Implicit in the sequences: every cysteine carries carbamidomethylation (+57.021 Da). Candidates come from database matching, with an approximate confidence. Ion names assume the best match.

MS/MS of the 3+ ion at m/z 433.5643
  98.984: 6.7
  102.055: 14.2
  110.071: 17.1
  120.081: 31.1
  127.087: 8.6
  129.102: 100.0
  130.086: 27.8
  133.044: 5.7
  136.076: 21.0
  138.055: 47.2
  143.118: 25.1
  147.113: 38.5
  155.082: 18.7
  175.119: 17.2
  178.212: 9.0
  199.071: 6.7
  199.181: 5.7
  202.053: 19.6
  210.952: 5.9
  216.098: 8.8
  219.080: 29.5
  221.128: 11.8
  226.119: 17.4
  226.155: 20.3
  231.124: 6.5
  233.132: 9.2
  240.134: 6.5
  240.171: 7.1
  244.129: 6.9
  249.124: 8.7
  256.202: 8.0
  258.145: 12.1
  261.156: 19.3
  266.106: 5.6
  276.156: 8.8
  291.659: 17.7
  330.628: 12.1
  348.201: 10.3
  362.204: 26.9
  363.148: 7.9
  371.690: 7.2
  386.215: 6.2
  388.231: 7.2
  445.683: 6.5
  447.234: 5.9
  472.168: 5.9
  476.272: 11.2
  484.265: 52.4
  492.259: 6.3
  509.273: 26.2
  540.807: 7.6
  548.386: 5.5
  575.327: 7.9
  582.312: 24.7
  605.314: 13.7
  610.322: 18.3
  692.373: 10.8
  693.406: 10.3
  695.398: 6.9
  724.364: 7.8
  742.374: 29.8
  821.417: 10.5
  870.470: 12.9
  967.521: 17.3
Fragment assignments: 102.055 E immonium, 110.071 H immonium, 129.102 y1-H2O, 130.086 y1-NH3, 147.113 y1, 155.082 b2-CH4SO, 219.080 b2, 258.145 y2-H2O, 276.156 y2, 371.690 y6^2, 476.272 y4, 484.265 y8^2, 492.259 internal PKHE, 540.807 y9^2, 605.314 y5, 692.373 internal PKHESL, 724.364 y6-H2O, 742.374 y6, 870.470 y7, 967.521 y8
Top candidate: AM(ox)IPKHESLEK [99%]
PTMs: oxidation on M2 | Molecular formula: C56H95N15O18S | Theoretical neutral mass: 1297.6700 Da | Error: +0.8 ppm | Intensity explained: 44% | Backbone bonds with an ion: 8 of 10 | Observed mass: 1297.671 Da | Residues whose order the peaks leave open: A1-M2, S8-L9

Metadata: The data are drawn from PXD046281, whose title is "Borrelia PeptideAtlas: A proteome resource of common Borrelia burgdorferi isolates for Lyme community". Organism(s): Borreliella burgdorferi. Experimental condition: run type: fraction series; strain: B31-5A4; extract: total proteome, high pH reversed-phase fractionation; fraction: fraction 2.